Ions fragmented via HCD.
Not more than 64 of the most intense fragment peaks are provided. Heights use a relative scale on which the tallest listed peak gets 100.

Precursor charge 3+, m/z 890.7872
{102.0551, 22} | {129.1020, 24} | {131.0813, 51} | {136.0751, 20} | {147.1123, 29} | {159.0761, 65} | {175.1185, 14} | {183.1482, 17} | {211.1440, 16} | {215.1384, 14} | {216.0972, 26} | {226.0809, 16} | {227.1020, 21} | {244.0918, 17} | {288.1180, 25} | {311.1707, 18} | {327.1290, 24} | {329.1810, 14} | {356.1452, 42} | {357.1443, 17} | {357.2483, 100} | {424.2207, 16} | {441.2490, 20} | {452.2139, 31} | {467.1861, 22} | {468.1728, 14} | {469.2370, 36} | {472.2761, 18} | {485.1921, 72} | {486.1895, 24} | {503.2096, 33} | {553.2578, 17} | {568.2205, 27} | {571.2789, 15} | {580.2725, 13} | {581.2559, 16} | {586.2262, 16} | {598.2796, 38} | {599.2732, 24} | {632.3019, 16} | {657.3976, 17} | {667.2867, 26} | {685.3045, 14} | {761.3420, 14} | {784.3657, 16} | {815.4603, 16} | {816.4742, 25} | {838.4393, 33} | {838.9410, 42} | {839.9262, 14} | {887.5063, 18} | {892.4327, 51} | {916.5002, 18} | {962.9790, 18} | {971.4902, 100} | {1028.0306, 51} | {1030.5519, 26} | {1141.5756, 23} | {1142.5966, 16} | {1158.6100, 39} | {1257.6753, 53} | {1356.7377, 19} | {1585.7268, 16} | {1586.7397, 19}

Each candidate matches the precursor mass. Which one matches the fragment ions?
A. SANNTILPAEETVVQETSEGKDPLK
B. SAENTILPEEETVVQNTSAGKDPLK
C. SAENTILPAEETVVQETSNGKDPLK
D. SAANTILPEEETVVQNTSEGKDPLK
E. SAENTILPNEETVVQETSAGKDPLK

Choose B, SAENTILPEEETVVQNTSAGKDPLK.

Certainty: firm, 99%
Peak assignments: immonium E 102.0551 | y1-H2O 129.1020 | a2 131.0813 | y1 147.1123 | b2 159.0761 | internal LP-CO 183.1482 | internal LP 211.1440 | internal TI 215.1384 | internal NT 216.0972 | internal EN-H2O 226.0809 | internal PE 227.1020 | internal EN 244.0918 | b3 288.1180 | internal NTI-H2O 311.1707 | internal NTI 329.1810 | internal PEE 356.1452 | y3 357.2483 | y4 472.2761 | b5 503.2096 | b6-H2O 598.2796 | y6 657.3976 | internal PEEETV 685.3045 | y8 815.4603 | y9 916.5002 | y18-NH3^2+ 962.9790 | y18^2+ 971.4902 | y19^2+ 1028.0306 | y10 1030.5519 | y11-NH3 1141.5756 | y11 1158.6100 | y12 1257.6753 | y13 1356.7377